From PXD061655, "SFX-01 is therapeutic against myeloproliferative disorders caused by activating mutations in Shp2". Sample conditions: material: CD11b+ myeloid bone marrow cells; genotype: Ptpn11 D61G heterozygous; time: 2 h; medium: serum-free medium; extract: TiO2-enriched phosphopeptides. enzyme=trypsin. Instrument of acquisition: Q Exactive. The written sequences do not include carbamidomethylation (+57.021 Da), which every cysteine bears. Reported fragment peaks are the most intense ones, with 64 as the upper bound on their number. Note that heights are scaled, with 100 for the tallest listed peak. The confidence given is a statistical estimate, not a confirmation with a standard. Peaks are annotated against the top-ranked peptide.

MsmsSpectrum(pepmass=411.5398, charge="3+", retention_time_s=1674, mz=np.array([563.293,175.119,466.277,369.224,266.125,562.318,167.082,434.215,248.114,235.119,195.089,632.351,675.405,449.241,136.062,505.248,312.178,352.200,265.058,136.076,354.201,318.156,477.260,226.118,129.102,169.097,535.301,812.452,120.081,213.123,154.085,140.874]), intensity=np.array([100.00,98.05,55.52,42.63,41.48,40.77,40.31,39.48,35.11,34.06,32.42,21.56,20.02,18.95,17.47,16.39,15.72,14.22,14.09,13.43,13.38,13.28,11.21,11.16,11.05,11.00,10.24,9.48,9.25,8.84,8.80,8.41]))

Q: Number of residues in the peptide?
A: Length: 10 residues.

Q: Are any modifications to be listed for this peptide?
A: Yes. Mods: phosphorylation on T3.

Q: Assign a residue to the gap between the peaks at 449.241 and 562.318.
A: That is a gap of 113.077, so it matches leucine or isoleucine (L/I) (residue mass 113.084).

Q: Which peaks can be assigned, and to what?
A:
y1 +R 175.119
y2 +H 312.178
y3 +H 449.241
y4 +L 562.318
y5 +L 675.405
b3-H3PO4 226.118

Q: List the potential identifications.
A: AAT(ph)PHLLHHR - confident, 99%

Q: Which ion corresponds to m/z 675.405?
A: You are looking at y5 at m/z 675.405, which corresponds to the last 5 residues (LLHHR), charge 1+.